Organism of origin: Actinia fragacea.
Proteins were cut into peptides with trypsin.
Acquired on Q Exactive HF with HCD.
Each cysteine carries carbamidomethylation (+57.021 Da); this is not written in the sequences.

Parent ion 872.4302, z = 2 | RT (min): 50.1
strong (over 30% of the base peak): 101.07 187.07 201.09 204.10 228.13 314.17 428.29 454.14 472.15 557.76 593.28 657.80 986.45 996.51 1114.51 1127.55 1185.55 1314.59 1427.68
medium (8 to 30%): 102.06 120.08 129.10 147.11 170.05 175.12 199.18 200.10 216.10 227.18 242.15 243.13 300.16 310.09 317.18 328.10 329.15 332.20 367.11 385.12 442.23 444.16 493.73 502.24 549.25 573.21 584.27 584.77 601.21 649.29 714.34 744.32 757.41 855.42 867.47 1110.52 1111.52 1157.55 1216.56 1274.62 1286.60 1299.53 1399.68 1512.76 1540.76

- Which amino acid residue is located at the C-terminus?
  A, alanine.

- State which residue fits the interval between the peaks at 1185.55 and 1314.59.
  Gap of 129.04 observed, consistent with residue mass 129.04 for glutamate (E).

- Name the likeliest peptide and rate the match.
  SQERENELQAELLNA (high)

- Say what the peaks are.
  m/z 101.07: imm Q
m/z 102.06: imm E
m/z 187.07: y2-NH3
m/z 199.18: internal LL-CO
m/z 200.10: internal QA
m/z 201.09: internal AE
m/z 204.10: y2
m/z 216.10: b2
m/z 227.18: internal LL
m/z 228.13: internal LN
m/z 242.15: internal LQ
m/z 243.13: internal EL
m/z 300.16: y3-NH3
m/z 314.17: internal AEL
m/z 317.18: y3
m/z 329.15: internal QAE
m/z 442.23: internal ELQA
m/z 493.73: b8²⁺
m/z 549.25: b9-NH3²⁺
m/z 557.76: b9²⁺
m/z 584.27: b10-H2O²⁺
m/z 584.77: b10-NH3²⁺
m/z 593.28: b10²⁺
m/z 649.29: b11-NH3²⁺
m/z 657.80: b11²⁺
m/z 714.34: b12²⁺
m/z 744.32: b6
m/z 986.45: b8
m/z 1114.51: b9
m/z 1157.55: a10
m/z 1185.55: b10
m/z 1286.60: a11
m/z 1314.59: b11
m/z 1399.68: a12
m/z 1427.68: b12
m/z 1512.76: a13
m/z 1540.76: b13

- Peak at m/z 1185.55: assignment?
  What appears at m/z 1185.55 is b10, namely the first 10 residues (SQERENELQA), charge 1+.

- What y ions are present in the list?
  y2 and y3.

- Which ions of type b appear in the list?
  b2, b6, b8, b9, b10, b11, b12 and b13.